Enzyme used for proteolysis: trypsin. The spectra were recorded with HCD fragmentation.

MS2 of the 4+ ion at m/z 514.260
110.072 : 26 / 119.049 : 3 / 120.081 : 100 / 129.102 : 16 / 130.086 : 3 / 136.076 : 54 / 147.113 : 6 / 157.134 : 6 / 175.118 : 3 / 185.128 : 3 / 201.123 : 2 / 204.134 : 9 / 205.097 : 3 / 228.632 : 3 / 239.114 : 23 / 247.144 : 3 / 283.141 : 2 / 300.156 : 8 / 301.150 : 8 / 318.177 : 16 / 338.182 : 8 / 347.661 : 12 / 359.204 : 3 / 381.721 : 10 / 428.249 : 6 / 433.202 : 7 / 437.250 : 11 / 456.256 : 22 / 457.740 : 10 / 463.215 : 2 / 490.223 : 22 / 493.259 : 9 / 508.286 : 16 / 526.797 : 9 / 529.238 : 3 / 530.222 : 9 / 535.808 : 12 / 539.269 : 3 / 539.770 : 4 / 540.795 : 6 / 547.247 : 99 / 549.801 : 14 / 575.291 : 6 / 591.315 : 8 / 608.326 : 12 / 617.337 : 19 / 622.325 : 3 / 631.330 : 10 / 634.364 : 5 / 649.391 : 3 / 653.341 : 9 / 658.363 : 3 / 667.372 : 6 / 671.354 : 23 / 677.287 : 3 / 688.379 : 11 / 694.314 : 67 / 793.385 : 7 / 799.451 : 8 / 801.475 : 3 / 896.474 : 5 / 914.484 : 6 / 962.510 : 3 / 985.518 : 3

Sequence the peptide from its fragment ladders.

Precursor at m/z 514.260 and 4+, hence neutral mass 2053.011 Da.

y series (read from the C-terminus; start 19.018, water plus a proton):
y1 147.113: +128.095 = K
y2 204.134: +57.021 = G
y3 318.177: +114.043 = N
y4 433.202: +115.025 = D
y5 490.223: +57.021 = G
y6 547.247: +57.024 = G
y7 694.314: +147.067 = F
y8 793.385: +99.071 = V
Subtract the last y ion from the whole peptide (MH+): 1260.63 = a gap, left open

b series, N-terminal residue first, counted from a proton (1.007):
b2 239.114: +238.107 = a gap that could be H + T
b3 338.182: +99.068 = V
b4 437.250: +99.068 = V
b5 508.286: +71.036 = A
b6 671.354: +163.068 = Y
b7 799.451: +128.097 = K
b 985.518: +186.067 = a gap that could be W, or A + D, or E + G

Given the precursor mass, the b ion at 985.518 and the y ion at 793.385 break bonds that are 276.12 apart: a gap that could be E + F

The steps fix {238.107}VVAYK{186.067}{276.12}VFGGDNGK, where a mass stands for residues that they leave open.

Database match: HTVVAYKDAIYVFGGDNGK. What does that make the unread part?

238.107 Da is HT, whose residues add up to 238.107.
186.067 Da is DA, whose residues add up to 186.064.
276.12 Da is IY, whose residues add up to 276.147.
Calculated mass 2053.027 Da; observed 2053.011 Da.

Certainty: 0.90
Marked peaks: 110.072 imm. H, 120.081 imm. F, 129.102 y1-H2O, 130.086 y1-NH3, 136.076 imm. Y, 147.113 y1, 157.134 AI-CO internal, 185.128 AI internal, 201.123 TV internal, 204.134 y2, 205.097 FG internal, 239.114 b2, 247.144 VF internal, 300.156 DAI internal, 301.150 y3-NH3, 318.177 y3, 338.182 b3, 347.661 y7²⁺, 428.249 KDAI internal, 433.202 y4, 437.250 b4, 457.740 b8²⁺, 463.215 DAIY internal, 490.223 y5, 493.259 b9²⁺, 508.286 b5, 529.238 y6-H2O, 530.222 y6-NH3, 540.795 b10-H2O²⁺, 547.247 y6, 549.801 b10²⁺, 622.325 b11-H2O²⁺, 631.330 b11²⁺, 653.341 b6-H2O, 671.354 b6, 677.287 y7-NH3, 694.314 y7, 793.385 y8, 799.451 b7, 985.518 b9